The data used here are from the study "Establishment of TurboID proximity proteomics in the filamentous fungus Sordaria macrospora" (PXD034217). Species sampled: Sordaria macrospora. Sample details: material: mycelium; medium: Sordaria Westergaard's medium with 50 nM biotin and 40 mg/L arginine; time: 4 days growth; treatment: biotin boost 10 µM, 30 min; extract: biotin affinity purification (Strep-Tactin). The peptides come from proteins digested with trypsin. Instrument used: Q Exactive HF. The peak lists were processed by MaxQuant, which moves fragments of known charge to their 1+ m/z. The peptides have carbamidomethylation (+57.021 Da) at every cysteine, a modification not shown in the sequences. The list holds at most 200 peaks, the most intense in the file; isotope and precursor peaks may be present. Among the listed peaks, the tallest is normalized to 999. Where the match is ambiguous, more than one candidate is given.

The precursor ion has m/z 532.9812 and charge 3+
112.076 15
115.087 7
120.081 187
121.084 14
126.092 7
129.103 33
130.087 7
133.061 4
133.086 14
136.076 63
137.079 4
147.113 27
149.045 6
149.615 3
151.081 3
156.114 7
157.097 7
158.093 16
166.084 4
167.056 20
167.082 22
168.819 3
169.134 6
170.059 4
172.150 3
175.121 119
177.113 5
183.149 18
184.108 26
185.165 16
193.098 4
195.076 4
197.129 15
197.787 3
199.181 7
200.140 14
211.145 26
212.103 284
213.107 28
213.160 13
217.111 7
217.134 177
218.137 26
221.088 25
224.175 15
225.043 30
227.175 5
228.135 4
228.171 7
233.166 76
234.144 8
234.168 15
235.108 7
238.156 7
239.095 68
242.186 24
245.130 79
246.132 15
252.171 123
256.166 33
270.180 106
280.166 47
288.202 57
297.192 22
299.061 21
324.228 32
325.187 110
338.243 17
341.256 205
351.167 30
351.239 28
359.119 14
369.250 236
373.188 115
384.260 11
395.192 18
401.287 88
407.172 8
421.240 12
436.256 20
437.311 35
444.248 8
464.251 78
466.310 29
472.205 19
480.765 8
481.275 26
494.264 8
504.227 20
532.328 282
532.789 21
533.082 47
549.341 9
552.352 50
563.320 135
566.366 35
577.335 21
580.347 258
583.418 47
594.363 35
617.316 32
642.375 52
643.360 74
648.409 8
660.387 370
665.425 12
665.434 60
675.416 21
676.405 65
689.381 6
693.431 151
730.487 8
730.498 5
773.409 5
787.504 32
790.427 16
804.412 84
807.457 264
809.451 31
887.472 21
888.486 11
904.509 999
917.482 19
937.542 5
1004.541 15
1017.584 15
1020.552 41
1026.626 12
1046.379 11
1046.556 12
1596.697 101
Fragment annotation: 175.121 y1, 288.202 y2, 401.287 y3, 660.387 y5, 807.457 y6, 904.509 y7, 1017.584 y8, 157.097 b1, 270.180 b2, 369.250 b3, 580.347 b5, 693.431 b6, 158.093 y1-NH3, 384.260 y3-NH3, 643.360 y5-NH3, 790.427 y6-NH3, 444.248 y7-NH3++, 252.171 b2-H2O, 351.239 b3-H2O, 563.320 b5-NH3, 675.416 b6-H2O, 676.405 b6-NH3, 129.103 a1, 242.186 a2, 341.256 a3, 552.352 a5, 665.434 a6, 169.134 internal VP-CO, 183.149 internal IP-CO, 184.108 internal PN-CO, 185.165 internal LV-CO, 197.129 internal VP, 199.181 internal LL-CO, 200.140 internal NI-CO, 211.145 internal IP, 212.103 internal PN, 213.160 internal LV, 217.134 internal PF-CO, 227.175 internal LL, 228.135 internal NI, 245.130 internal PF, 325.187 internal PNI, 373.188 internal PFQ, 407.172 internal FQM, 504.227 internal PFQM, 617.316 internal PFQML, 120.081 imm F, 121.084 imm F 13C, 213.107 internal PN 13C, 218.137 internal PF-CO 13C, 246.132 internal PF 13C
Proposed sequence: [+27.9949]-KLVPNIPFQMLLR - possible
Neutral mass: 1595.922 Da